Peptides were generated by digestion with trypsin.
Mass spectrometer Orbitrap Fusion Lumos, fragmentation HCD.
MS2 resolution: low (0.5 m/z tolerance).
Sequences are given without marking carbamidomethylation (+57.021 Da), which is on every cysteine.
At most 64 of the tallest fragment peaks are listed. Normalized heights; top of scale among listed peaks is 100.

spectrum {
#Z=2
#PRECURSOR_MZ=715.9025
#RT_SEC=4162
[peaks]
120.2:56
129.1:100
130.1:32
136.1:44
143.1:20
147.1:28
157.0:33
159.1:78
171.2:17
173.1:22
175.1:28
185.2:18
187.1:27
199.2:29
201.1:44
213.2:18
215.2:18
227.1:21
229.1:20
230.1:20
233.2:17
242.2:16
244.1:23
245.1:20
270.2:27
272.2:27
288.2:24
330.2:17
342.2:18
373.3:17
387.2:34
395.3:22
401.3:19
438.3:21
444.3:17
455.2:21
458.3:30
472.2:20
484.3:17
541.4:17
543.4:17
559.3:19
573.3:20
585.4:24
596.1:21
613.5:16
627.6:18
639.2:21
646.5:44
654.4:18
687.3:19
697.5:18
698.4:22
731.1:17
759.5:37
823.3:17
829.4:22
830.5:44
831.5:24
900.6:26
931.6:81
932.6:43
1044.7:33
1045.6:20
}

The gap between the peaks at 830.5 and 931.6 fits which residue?
The interval measures 101.1 and matches threonine (T), residue mass 101.0.

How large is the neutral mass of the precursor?
Neutral mass: 1429.790 Da; formula: (m/z − 1.00728) × 2.

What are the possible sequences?
AEWLTALSTAVLR - 0.99

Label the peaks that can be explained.
175.1: y1, 288.2: y2, 458.3: y4, 559.3: y5, 646.5: y6, 759.5: y7, 830.5: y8, 931.6: y9, 1044.7: y10, 201.1: b2, 387.2: b3, 157.0: y1-H2O, 270.2: y2-H2O, 541.4: y5-H2O, 654.4: b6-H2O, 173.1: a2, 472.2: a4, 573.3: a5, 159.1: Imm-W, 831.5: y8 13C, 932.6: y9 13C, 1045.6: y10 13C

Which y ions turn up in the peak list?
y1, y2, y4, y5, y6, y7, y8, y9 and y10.

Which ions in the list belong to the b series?
b2 and b3.

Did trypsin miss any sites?
No.

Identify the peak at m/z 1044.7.
The m/z 1044.7 peak is y10, meaning the last 10 residues (LTALSTAVLR), charge 1+.